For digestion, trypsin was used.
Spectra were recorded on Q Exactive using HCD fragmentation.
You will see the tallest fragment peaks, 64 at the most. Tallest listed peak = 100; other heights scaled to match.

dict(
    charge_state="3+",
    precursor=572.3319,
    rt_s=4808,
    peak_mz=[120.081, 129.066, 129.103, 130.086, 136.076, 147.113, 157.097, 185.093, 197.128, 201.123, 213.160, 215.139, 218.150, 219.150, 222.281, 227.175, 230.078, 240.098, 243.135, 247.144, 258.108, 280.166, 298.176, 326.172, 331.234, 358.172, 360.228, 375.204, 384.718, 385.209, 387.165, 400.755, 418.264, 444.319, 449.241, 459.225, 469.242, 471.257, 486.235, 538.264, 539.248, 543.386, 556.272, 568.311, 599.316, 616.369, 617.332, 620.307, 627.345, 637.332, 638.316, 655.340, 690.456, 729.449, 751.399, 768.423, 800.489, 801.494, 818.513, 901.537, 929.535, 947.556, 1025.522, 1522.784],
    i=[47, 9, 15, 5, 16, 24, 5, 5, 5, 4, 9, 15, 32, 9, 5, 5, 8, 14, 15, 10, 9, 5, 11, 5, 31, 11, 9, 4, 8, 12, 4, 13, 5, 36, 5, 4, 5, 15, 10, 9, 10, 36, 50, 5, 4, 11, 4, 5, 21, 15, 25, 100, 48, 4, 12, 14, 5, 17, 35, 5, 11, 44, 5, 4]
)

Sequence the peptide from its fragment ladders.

Precursor neutral mass is 1713.974 Da (m/z 572.3319, charge state 3+).

y-ion ladder, read starting at the C-terminus, from H2O plus a proton (19.018):
y1 147.113: +128.095 = K
y2 218.150: +71.037 = A
y3 331.234: +113.084 = L/I
y4 444.319: +113.085 = L/I
y5 543.386: +99.067 = V
y6 690.456: +147.070 = F
y7 818.513: +128.057 = Q
y8 947.556: +129.043 = E
What remains between the final y ion and the whole peptide (MH+)? 767.43 = a gap, left open

b series, N-terminal end first, starting from the mass of a proton (1.007):
b2 185.093: +184.086 = a gap (could be P + S, in either order)
b3 298.176: +113.083 = L/I
b4 385.209: +87.033 = S
b6 556.272: +171.063 = a gap (could be G + N, in either order)
b7 655.340: +99.068 = V
b8 768.423: +113.083 = L/I
b10 1025.522: +257.099 = a gap (could be A + W, or C(+57.02) + P, or E + Q, in either order)

Result: {184.086}LS{171.063}VLEQFVLLAK, incomplete where a mass is shown. L = Leu or Ile.

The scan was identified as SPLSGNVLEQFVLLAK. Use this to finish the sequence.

- SP: calculated 184.085, observed 184.086
- GN: calculated 171.064, observed 171.063
The whole peptide comes to 1713.967 Da, against 1713.974 measured.

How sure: very high, 99%
Ion assignments: 120.081 [immonium F], 129.103 [y_1-H2O], 130.086 [y_1-NH3], 147.113 [y_1], 157.097 [a_2], 185.093 [b_2], 201.123 [y_2-NH3], 213.160 [internal VL], 215.139 [internal LE-CO], 218.150 [y_2], 219.150 [internal FV-CO], 227.175 [internal LL], 240.098 [internal EQ-H2O], 243.135 [internal LE], 247.144 [internal FV], 258.108 [internal EQ], 280.166 [b_3-H2O], 298.176 [b_3], 331.234 [y_3], 358.172 [internal SGNV], 360.228 [internal FVL], 375.204 [internal QFV], 385.209 [b_4], 444.319 [y_4], 469.242 [internal PLSGN], 538.264 [b_6-H2O], 539.248 [b_6-NH3], 543.386 [y_5], 556.272 [b_6], 568.311 [internal PLSGNV], 627.345 [a_7], 637.332 [b_7-H2O], 638.316 [b_7-NH3], 655.340 [b_7], 690.456 [y_6], 751.399 [b_8-NH3], 768.423 [b_8], 801.494 [y_7-NH3], 818.513 [y_7], 947.556 [y_8], 1025.522 [b_10]